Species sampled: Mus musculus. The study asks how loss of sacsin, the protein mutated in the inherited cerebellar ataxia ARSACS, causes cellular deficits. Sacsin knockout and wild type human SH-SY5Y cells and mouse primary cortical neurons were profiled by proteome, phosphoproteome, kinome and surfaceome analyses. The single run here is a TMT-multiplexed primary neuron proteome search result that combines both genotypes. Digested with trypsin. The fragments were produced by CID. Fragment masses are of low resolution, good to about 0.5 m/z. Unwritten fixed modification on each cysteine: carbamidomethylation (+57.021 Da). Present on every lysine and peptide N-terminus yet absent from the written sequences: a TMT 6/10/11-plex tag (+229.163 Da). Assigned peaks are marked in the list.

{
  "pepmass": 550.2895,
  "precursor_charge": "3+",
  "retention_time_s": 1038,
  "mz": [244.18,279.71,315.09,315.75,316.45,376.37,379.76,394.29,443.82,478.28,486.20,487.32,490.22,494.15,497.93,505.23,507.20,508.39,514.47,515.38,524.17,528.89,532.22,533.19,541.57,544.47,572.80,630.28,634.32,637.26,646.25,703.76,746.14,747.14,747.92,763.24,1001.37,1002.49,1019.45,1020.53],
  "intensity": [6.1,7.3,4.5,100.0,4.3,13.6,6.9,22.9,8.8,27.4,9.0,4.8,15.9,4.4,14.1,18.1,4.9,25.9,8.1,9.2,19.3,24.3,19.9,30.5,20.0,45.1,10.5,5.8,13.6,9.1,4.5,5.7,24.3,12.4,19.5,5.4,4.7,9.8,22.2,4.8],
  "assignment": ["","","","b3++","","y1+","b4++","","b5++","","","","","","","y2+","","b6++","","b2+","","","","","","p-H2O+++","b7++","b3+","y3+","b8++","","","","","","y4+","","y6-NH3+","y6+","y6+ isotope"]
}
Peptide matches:
#1 REDQQEEEK: firm
PTMs: only the fixed ones
Theoretical neutral mass: 1647.8470 Da
Intensity explained: 49%
Observed mass: 1647.847 Da